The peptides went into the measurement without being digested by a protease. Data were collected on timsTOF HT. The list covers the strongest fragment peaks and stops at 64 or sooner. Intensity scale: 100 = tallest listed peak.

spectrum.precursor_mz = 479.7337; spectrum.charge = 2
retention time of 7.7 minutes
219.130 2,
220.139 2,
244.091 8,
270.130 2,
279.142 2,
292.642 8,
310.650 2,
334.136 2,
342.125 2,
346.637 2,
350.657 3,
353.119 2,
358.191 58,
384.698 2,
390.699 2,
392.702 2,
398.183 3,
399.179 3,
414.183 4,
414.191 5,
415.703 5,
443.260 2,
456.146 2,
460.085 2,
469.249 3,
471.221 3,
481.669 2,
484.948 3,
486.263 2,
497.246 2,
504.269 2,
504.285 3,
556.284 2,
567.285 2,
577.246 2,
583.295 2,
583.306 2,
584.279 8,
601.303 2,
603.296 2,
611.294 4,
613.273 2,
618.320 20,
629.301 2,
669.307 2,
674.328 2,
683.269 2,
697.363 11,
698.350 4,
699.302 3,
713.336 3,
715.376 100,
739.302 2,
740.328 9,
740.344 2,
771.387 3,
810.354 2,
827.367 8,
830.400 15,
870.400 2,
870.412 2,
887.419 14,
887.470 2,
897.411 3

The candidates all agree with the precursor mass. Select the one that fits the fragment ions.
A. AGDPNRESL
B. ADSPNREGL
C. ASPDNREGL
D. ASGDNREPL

Result: A, AGDPNRESL.

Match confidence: 99%
Peak annotations:
219.130	y2
244.091	b3
358.191	y6^2+
414.183	b8^2+
415.703	y7^2+
471.221	precursor-NH3^2+
486.263	y4-H2O
497.246	int. PNRE
504.285	y4
583.295	a6
584.279	int. PNRES
601.303	y5-NH3
611.294	b6
618.320	y5
697.363	y6-H2O
698.350	y6-NH3
715.376	y6
740.328	b7
810.354	b8-NH3
827.367	b8
830.400	y7
870.400	y8-NH3
887.419	y8